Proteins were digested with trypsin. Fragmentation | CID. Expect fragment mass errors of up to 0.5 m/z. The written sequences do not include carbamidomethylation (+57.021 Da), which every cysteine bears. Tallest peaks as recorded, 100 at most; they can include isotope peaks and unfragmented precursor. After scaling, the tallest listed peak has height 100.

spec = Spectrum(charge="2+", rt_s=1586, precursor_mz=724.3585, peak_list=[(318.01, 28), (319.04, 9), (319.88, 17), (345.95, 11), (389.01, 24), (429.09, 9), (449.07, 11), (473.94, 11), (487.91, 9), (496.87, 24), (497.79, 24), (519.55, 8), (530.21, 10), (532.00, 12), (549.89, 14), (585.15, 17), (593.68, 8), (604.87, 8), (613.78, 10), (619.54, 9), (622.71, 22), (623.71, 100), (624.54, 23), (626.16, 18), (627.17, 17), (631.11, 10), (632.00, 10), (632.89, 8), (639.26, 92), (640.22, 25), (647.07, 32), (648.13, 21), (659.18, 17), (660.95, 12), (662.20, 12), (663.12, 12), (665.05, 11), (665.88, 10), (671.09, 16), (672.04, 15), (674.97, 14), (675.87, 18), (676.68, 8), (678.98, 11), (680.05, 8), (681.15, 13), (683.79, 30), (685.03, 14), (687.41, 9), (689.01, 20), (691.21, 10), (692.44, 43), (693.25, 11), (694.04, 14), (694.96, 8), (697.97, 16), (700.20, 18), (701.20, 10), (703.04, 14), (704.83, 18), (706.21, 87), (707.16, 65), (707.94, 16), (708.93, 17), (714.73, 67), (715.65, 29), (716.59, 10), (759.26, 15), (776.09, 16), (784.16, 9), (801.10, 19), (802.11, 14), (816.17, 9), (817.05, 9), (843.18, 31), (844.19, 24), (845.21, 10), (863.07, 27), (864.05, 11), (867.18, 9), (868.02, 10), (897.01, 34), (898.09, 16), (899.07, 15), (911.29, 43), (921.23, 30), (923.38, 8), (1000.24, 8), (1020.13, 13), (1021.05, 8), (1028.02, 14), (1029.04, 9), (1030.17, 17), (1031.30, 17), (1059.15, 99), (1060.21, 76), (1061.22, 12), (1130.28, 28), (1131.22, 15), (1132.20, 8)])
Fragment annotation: 449.07 y4; 549.89 y5 +T; 647.07 y6 +P; 776.09 y7 +E; 863.07 y8 +S; 1059.15 y10 +PV; 1130.28 y11 +A; 639.26 y12^2 +M(ox); 318.01 b3 +AVM(ox); 389.01 b4 +A; 585.15 b6 +PV; 801.10 b8 +SE; 864.05 y8 iso1; 1060.21 y10 iso1; 1131.22 y11 iso1
Proposed sequence: AVM(ox)APVSEPTSTNK
Chance of being right: 99%
Calculated mass: 1446.7024 Da
Cleavages seen: 8 of 13
Neutral mass: 1446.702 Da
Stretches of unproven order: A1-V2, P5-V6, S11-K14